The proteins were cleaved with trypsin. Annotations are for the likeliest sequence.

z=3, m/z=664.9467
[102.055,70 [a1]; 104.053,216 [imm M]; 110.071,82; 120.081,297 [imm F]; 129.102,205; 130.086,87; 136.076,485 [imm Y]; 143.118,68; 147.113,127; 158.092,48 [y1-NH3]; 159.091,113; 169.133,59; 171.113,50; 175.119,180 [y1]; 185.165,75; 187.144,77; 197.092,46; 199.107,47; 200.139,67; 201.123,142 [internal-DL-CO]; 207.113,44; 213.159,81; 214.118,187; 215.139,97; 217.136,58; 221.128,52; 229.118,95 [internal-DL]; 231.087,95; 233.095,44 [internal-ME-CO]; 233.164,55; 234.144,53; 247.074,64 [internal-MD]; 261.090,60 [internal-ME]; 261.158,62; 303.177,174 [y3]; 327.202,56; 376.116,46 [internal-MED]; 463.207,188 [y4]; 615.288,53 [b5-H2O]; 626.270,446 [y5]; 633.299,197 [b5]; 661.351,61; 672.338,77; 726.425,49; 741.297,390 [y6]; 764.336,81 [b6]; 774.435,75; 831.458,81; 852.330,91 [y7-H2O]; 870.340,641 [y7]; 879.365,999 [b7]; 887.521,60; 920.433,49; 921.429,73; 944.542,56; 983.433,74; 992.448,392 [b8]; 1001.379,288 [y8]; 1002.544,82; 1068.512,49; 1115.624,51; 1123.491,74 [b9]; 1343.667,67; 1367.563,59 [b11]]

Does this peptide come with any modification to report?
Yes, report carbamidomethylation on C13.

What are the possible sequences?
EREFAMDLMEDYC[Carbamidomethyl]GAR
Posterior probability: 99%

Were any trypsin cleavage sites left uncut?
1 left uncut: after R2.